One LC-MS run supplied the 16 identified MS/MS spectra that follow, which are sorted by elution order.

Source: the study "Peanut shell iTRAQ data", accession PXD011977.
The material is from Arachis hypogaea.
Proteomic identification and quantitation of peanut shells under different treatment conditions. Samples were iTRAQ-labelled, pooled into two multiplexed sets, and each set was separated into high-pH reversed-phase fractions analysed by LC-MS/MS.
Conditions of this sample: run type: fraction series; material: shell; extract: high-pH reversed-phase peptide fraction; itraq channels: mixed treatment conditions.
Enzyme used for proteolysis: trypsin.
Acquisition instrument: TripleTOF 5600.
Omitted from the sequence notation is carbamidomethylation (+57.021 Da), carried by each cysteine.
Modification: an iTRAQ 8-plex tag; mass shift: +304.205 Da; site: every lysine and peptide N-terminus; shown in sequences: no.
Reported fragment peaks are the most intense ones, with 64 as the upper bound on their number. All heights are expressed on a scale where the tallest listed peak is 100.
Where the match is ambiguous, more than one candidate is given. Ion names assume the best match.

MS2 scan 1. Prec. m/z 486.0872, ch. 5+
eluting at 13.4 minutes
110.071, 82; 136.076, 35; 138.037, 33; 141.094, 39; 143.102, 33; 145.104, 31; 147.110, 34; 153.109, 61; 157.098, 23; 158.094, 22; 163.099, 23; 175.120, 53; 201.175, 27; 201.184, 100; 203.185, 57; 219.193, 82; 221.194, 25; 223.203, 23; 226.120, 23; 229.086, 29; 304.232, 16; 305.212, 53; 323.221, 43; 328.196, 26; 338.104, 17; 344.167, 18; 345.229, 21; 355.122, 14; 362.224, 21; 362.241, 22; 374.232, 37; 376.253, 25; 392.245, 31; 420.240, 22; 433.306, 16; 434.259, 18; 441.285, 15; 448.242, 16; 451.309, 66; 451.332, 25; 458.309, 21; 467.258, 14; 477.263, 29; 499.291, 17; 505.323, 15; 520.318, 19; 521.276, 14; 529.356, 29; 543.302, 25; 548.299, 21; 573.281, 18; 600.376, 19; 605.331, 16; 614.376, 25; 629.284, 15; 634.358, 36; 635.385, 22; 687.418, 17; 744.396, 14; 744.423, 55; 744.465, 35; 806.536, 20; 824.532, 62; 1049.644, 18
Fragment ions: 110.07 immonium H, 824.53 b2, 744.42 y10-H2O 2+, 305.21 intact tag, 136.08 immonium Y, 392.25 b1, 614.38 y2, 806.54 b2-H2O, 1049.64 b4, 433.31 y1-H2O
Candidates:
- SKPQINATLNHYK: 0.90

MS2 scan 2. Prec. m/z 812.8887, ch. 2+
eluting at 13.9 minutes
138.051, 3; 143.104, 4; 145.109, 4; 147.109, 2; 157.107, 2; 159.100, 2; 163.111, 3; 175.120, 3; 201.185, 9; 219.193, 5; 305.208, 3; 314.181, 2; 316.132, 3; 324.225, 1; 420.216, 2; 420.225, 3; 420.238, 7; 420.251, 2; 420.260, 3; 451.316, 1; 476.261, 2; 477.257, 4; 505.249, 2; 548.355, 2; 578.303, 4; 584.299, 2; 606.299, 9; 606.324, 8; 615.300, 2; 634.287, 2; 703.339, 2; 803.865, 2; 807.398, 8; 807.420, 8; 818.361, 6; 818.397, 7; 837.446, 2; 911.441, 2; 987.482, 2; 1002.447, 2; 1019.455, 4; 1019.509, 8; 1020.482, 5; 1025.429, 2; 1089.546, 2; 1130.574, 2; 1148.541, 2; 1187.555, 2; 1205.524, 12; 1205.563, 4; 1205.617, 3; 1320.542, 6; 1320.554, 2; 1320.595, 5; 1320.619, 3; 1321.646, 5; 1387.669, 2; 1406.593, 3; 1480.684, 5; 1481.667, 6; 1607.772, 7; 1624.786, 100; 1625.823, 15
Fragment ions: 606.30 b3, 807.42 y7, 1019.51 y9, 420.24 b1, 818.40 b5, 578.30 a3, 1205.56 y11, 477.26 b2, 175.12 y1, 1187.56 y11-H2O, 1002.45 y9-NH3, 1148.54 y10
Candidates:
- DGEPDLSNNFGR: 0.90

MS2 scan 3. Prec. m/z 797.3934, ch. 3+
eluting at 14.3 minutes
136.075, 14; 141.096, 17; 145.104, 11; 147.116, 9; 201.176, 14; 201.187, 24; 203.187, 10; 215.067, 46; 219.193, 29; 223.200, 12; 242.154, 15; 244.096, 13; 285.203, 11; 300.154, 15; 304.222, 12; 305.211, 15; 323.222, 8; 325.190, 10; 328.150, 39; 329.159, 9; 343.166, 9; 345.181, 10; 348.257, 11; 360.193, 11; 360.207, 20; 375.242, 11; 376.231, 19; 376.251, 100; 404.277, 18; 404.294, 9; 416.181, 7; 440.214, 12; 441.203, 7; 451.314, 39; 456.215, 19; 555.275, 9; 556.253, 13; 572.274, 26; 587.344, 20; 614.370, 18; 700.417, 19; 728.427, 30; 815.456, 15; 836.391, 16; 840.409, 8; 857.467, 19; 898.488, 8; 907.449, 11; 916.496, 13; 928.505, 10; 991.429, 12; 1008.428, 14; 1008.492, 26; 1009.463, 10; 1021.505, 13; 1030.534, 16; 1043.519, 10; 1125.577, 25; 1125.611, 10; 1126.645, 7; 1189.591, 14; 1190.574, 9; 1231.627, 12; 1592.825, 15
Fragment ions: 376.25 b1, 451.31 y1, 728.43 y3, 587.34 b3, 700.42 b4, 857.47 y4, 614.37 y2, 1030.53 b7, 305.21 intact tag, 815.46 b5, 136.08 immonium Y, 916.50 b6, 440.21 PNLD internal, 1231.63 y8, 348.26 a1, 928.51 y5, 1043.52 y6, 898.49 b6-H2O
Candidates:
- APNLDTNETSDAENYK: 0.99

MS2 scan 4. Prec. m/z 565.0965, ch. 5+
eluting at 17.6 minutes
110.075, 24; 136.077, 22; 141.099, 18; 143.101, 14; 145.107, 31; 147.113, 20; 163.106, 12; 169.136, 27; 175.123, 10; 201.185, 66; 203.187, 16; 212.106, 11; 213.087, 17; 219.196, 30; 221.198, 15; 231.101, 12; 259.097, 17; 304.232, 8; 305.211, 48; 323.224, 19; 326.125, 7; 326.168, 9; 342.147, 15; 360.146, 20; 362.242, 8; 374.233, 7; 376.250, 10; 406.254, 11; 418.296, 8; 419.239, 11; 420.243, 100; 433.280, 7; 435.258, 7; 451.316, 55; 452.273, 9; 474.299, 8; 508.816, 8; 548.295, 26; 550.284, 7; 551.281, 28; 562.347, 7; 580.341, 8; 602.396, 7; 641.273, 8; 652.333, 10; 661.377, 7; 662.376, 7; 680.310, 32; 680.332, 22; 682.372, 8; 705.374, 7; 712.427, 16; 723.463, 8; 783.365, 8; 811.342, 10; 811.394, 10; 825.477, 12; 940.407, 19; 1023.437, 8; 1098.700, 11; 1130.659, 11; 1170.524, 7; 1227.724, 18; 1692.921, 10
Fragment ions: 420.24 b1, 451.32 y1, 305.21 intact tag, 551.28 b2, 680.33 b3, 940.41 b5, 712.43 y8 2+, 1098.70 y5, 652.33 a3, 1023.44 b6-H2O
Candidates:
- DMEMETEEVPVEASGKK: 0.90

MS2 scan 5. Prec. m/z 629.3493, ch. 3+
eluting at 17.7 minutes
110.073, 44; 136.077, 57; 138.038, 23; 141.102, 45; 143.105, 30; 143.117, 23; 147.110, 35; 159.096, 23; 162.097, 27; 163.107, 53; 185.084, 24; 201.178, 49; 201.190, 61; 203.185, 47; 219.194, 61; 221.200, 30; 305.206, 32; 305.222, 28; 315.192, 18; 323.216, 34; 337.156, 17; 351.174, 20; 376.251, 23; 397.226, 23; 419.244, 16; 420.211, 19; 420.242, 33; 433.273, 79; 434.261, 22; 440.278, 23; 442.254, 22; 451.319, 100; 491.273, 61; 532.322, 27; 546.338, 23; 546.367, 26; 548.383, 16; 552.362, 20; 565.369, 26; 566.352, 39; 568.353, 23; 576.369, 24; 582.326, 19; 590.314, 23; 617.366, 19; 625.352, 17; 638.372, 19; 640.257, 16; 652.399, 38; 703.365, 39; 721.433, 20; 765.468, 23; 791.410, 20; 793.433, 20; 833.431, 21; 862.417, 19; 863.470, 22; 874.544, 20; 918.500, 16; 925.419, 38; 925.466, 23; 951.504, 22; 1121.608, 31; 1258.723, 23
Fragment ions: 451.32 y1, 433.27 b1, 652.40 y3, 1121.61 b7, 565.37 y2, 546.37 b2, 765.47 y4, 793.43 b4
Candidates:
- QISCSLQLSNK: 0.99

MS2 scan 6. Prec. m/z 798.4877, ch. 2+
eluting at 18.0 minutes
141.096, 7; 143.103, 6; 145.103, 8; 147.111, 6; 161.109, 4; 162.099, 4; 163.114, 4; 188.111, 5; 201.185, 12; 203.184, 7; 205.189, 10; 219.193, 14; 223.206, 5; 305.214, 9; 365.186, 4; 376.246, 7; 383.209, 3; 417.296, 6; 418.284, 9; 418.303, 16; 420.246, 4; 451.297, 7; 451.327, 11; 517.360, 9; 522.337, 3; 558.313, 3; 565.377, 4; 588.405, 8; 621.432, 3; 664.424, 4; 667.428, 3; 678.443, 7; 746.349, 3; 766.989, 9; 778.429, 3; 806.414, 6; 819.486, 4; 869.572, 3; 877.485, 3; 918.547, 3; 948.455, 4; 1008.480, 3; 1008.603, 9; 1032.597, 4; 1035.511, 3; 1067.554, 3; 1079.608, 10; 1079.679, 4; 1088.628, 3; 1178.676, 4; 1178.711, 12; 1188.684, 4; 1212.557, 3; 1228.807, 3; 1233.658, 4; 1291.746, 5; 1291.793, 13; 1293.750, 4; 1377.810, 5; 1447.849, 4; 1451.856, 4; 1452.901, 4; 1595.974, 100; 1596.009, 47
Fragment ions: 1596.01 precursor, 418.30 b1, 1178.71 y10, 451.33 y1, 1008.60 y8, 517.36 b2, 305.21 intact tag, 588.41 b3, 678.44 y4, 819.49 b6, 1032.60 b9, 918.55 b7, 621.43 y3
Candidates:
- IVAGSSVGGLK: 0.99

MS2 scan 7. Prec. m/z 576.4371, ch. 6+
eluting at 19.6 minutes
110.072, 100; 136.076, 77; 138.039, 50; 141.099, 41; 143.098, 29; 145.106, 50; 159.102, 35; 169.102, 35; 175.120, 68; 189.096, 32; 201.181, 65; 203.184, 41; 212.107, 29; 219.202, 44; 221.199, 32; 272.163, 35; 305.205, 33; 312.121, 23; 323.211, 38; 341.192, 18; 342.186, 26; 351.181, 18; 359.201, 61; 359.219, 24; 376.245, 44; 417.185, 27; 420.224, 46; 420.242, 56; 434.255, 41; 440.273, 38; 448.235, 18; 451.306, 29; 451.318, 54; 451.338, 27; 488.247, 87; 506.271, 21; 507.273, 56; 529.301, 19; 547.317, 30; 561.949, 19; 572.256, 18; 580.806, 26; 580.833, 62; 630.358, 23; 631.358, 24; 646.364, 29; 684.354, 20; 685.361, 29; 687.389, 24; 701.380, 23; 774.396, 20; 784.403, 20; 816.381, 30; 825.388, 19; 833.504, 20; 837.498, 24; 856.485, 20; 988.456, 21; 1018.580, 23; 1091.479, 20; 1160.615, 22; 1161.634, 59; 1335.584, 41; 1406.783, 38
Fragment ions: 488.25 y4, 175.12 y1, 420.24 b1, 507.27 b2, 1335.58 y12, 816.38 y7, 342.19 y6-H2O 2+, 701.38 y6, 988.46 y9, 1091.48 b8-H2O, 684.35 y6-NH3, 351.18 y6 2+, 341.19 RPS internal
Candidates:
- DSPSDDTSFPAAGGPANQVAFEGDDGRPSER: 0.90

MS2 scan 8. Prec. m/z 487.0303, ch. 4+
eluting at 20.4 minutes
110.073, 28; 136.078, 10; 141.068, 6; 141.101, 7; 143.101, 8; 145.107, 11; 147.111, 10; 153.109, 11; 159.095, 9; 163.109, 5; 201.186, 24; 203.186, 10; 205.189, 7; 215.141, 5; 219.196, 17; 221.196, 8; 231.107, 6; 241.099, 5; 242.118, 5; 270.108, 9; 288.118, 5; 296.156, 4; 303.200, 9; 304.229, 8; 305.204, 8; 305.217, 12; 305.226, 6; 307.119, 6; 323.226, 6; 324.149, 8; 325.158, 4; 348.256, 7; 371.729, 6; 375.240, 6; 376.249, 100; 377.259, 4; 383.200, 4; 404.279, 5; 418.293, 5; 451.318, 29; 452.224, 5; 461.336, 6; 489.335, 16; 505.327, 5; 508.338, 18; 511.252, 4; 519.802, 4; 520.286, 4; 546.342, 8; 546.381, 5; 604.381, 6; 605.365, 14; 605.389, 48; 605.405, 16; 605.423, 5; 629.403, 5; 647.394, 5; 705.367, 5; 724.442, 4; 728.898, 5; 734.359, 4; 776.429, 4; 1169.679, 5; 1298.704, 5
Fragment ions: 376.25 b1, 605.39 y3, 451.32 y1, 110.07 immonium H, 508.34 y2, 489.34 b2, 270.11 GTE-H2O internal, 303.20 y3 2+, 348.26 a1, 461.34 a2, 371.73 y4 2+, 647.39 b4, 728.90 y10 2+, 288.12 GTE internal, 1298.70 y8, 1169.68 y7, 629.40 b4-H2O, 724.44 y4-H2O, 776.43 y11-H2O 2+, 520.29 y6-NH3 2+
Candidates:
- AIGTEIQWHPGK: 0.99

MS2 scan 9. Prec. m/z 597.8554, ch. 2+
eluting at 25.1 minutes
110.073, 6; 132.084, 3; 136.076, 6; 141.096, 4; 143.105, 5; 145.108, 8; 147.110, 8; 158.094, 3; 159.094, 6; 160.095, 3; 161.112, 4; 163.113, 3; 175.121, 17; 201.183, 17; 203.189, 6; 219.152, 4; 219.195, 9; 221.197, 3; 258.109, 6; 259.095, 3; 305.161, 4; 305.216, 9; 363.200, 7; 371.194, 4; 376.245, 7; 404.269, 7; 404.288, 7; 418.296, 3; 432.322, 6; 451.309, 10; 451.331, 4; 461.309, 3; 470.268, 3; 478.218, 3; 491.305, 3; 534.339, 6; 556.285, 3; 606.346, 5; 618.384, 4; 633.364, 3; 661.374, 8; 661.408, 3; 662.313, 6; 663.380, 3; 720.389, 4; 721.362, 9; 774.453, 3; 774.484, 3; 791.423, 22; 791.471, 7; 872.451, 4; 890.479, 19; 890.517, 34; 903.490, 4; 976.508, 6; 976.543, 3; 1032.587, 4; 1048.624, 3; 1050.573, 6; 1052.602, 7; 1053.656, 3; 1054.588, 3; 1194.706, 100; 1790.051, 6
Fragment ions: 1194.71 precursor, 175.12 y1, 661.37 b4, 404.29 b1, 534.34 y4, 305.16 y2-NH3, 774.45 b5, 158.09 y1-NH3, 461.31 b2, 663.38 y5
Candidates:
- VGAELVFR: 0.90

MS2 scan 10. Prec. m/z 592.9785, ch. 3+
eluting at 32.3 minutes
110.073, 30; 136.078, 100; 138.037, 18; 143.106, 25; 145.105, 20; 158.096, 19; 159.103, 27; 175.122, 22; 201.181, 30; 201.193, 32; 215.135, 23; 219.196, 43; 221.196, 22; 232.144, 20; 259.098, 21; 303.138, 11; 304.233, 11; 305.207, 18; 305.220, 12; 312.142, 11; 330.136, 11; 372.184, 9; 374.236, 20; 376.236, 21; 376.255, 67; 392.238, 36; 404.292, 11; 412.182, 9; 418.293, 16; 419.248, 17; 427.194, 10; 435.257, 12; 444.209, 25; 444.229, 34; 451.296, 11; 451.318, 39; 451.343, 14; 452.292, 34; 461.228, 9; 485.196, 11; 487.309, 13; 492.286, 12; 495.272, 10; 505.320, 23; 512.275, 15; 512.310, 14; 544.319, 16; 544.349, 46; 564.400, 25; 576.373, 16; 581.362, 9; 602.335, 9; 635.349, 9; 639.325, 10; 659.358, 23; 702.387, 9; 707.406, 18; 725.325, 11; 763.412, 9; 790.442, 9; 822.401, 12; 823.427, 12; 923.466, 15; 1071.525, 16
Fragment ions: 136.08 immonium Y, 376.26 b1, 544.35 b3, 110.07 immonium H, 659.36 y5, 175.12 y1, 158.10 y1-NH3, 707.41 b4, 923.47 y7, 495.27 y4-NH3
Candidates:
- APAYFTYFHSLR: 0.99

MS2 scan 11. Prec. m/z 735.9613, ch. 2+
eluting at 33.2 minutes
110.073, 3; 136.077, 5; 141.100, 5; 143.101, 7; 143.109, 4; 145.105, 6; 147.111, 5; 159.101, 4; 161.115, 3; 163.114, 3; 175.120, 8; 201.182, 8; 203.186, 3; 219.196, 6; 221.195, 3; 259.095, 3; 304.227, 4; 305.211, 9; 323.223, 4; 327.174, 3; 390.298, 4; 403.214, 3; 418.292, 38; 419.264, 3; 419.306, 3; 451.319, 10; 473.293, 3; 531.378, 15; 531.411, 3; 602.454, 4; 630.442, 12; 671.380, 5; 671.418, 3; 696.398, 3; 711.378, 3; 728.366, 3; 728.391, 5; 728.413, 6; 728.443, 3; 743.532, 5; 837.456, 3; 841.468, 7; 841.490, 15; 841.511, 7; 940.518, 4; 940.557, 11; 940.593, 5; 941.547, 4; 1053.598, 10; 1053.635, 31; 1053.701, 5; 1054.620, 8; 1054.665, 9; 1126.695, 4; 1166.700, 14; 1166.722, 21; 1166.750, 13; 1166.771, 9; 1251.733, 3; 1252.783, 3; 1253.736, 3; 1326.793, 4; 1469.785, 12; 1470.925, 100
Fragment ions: 1470.93 precursor, 418.29 b1, 1053.64 y11, 531.38 b2, 841.49 y9, 630.44 b3, 940.56 y10, 305.21 intact tag, 175.12 y1, 728.41 y8, 743.53 b4, 671.38 y7, 390.30 a1, 1126.70 b9, 602.45 a3, 711.38 y8-NH3
Candidates:
- ILVLGPTGAIGR: 0.99

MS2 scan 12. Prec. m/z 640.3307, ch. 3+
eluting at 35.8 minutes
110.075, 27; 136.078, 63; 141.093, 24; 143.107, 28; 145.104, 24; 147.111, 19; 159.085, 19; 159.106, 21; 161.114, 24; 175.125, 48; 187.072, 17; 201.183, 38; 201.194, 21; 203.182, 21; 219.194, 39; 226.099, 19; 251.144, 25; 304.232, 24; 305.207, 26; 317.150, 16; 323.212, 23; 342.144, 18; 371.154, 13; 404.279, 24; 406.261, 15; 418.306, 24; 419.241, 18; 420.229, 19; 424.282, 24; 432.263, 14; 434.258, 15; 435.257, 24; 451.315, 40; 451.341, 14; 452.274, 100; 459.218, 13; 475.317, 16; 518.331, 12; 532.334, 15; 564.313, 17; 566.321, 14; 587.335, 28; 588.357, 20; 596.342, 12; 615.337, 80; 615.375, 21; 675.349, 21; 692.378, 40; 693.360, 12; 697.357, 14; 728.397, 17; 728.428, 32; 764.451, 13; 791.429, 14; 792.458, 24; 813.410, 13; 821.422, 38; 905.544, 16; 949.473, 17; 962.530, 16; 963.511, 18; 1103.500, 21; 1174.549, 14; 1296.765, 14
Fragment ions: 452.27 b1, 615.34 b2, 136.08 immonium Y, 692.38 y5, 821.42 y6, 728.43 b3, 424.28 a1, 675.35 y5-NH3, 1103.50 y9-NH3, 564.31 y4, 949.47 y7, 1174.55 y10-NH3
Candidates:
- FYLAGNQEQEFLR: 0.99

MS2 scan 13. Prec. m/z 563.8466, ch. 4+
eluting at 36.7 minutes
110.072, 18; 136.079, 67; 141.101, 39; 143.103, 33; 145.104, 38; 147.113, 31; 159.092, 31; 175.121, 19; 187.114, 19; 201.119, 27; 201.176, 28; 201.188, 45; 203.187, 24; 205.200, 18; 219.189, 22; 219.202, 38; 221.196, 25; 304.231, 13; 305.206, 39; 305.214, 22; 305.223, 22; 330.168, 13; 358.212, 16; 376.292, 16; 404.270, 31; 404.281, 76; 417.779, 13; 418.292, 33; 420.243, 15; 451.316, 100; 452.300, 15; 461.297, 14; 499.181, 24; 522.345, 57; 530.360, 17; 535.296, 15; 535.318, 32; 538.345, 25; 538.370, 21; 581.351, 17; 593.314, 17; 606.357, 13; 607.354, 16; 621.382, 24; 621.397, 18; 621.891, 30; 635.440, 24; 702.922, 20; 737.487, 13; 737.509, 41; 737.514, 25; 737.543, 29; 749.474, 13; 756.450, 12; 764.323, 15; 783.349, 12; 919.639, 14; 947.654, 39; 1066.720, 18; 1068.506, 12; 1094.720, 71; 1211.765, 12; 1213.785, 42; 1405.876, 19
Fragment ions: 451.32 y1, 1094.72 b4, 522.35 y2, 947.65 b3, 737.51 b1, 635.44 y3, 305.21 intact tag, 702.92 b6 2+, 1066.72 a4, 621.40 b5 2+, 358.21 PLF internal, 919.64 a3, 417.78 b2 2+, 749.47 y4
Candidates:
- KPLFFYVNLAK: 0.99

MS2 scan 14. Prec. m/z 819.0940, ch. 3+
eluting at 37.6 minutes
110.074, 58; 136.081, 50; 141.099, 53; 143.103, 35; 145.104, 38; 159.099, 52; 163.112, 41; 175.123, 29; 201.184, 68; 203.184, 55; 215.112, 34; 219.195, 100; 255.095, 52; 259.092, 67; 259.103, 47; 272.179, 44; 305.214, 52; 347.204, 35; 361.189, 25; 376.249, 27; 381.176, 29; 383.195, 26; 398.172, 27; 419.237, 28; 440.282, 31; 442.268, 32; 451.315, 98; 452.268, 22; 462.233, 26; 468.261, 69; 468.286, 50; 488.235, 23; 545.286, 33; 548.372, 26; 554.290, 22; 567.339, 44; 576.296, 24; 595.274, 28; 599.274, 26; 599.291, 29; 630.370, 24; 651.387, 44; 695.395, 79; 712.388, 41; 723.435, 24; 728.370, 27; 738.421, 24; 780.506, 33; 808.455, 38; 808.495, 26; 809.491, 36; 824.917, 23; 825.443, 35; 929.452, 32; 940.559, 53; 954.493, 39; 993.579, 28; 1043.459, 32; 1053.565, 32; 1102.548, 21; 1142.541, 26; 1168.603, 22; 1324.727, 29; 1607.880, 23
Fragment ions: 695.40 b3, 110.07 immonium H, 305.21 intact tag, 567.34 b2, 712.39 y6, 954.49 y8, 347.20 y3, 825.44 y7, 1053.57 y9, 440.28 a1, 599.29 y5, 381.18 PPEG internal, 595.27 PPEGVD internal, 808.50 b4, 462.23 y4, 383.20 PEGV internal, 576.30 y10-NH3 2+, 1168.60 y10
Candidates:
- YVQLPPEGVDVELLHDATR: 0.99

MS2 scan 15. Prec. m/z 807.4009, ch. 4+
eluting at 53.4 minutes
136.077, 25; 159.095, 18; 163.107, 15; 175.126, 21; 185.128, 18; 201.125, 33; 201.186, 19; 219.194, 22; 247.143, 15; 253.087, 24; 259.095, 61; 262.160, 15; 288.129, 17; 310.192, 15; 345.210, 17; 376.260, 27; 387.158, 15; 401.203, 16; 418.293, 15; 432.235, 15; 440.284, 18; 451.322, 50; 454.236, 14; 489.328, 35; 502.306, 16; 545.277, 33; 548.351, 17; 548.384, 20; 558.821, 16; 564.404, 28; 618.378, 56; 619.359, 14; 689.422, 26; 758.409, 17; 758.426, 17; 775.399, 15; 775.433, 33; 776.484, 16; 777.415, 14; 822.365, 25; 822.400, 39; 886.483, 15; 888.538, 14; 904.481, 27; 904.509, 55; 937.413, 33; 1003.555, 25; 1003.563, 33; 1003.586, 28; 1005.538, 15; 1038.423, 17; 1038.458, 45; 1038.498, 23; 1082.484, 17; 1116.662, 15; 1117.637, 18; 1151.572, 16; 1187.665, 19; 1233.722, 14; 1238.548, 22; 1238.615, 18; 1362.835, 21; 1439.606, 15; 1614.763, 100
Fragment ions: 618.38 b3, 904.51 b6, 1038.46 y8, 822.40 y6, 489.33 b2, 937.41 y7, 1003.56 b7, 545.28 y4, 689.42 b4, 136.08 immonium Y, 758.43 b5-H2O, 401.20 LEAS internal, 886.48 b6-H2O, 1116.66 b8
Candidates:
- ALEASQVLAESLAAENSSLTDNYNQQR: 0.90

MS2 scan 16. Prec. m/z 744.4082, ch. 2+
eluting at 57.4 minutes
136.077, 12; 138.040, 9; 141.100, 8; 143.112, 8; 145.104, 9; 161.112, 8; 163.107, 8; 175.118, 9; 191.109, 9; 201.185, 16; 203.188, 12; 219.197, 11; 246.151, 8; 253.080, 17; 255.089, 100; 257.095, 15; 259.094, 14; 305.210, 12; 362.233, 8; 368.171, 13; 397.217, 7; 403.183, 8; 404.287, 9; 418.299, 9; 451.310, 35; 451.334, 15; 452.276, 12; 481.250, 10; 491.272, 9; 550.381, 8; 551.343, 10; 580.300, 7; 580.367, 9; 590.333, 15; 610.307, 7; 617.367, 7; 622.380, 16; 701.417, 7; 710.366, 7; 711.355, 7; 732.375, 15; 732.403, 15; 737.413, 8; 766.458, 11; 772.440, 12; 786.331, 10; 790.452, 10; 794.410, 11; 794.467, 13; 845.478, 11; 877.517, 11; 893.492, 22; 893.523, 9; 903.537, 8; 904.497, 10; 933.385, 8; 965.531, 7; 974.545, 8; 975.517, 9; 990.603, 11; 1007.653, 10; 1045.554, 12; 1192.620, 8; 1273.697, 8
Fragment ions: 451.31 y1, 622.38 b3, 452.28 b1, 305.21 intact tag, 737.41 b4, 965.53 y6
Candidates:
- FAVDGENK: 0.90